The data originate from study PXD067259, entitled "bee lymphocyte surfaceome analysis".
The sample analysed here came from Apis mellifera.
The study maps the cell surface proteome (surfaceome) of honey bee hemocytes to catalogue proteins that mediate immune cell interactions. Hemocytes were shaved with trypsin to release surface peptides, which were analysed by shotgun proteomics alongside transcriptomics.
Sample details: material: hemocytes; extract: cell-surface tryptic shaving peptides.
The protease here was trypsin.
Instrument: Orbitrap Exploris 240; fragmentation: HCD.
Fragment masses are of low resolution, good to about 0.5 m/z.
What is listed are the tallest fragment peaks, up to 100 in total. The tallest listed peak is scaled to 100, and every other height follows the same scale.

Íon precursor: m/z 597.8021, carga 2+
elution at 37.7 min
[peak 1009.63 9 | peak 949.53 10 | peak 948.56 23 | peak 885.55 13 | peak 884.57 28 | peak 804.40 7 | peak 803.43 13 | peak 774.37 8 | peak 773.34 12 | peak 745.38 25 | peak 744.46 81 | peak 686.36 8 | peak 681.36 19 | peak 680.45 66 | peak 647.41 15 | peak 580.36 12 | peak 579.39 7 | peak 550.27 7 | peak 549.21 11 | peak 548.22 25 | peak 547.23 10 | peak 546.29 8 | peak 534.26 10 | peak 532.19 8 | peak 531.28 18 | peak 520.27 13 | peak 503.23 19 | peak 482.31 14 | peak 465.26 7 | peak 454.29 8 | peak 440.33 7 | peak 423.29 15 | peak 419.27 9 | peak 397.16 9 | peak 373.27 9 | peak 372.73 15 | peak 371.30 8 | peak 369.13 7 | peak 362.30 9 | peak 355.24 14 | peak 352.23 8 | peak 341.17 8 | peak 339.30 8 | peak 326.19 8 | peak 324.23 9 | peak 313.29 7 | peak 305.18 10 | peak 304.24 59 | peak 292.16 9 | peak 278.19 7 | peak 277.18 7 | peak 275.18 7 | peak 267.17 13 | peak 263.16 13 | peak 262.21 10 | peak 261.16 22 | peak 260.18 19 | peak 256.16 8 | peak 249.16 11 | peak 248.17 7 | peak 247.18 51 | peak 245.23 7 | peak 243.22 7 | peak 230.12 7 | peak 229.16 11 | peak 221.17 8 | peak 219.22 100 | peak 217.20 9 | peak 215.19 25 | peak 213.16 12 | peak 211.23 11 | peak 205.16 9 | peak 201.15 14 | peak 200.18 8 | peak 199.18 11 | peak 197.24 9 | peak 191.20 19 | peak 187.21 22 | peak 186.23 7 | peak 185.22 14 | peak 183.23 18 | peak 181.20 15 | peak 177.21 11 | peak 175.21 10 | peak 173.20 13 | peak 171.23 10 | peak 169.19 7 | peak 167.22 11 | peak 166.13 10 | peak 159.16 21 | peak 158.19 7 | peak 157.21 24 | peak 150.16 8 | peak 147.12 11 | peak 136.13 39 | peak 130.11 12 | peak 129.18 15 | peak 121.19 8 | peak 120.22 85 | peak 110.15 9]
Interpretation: VFGFPLDRPM(ox) (almost certain, 99%)
Modified residues: oxidation on M10; Chemical formula: C56H83N13O14S; Theoretical neutral mass: 1193.5903 Da; Share of listed intensity explained: 35%; Backbone bonds with an ion: 8 of 9; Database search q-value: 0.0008; From protein: Hexamerin 70c (Hex70c, A0A8U1C2Y4); Species: Apis mellifera; Neutral mass: 1193.590 Da; Peptide ends: one end was not made by the enzyme
Ions assigned: immonium F = 120.22; y1 = 166.13; a2 = 219.22; b2-H2O = 229.16; y2-H2O = 245.23; b2 = 247.18; y2 = 263.16; b3 = 304.24; y5++ = 324.23; y6++ = 372.73; y3 = 419.27; a4 = 423.29; y4 = 534.26; y5 = 647.41; y6 = 744.46; y6 iso1 = 745.38; y8 = 948.56; y8 iso1 = 949.53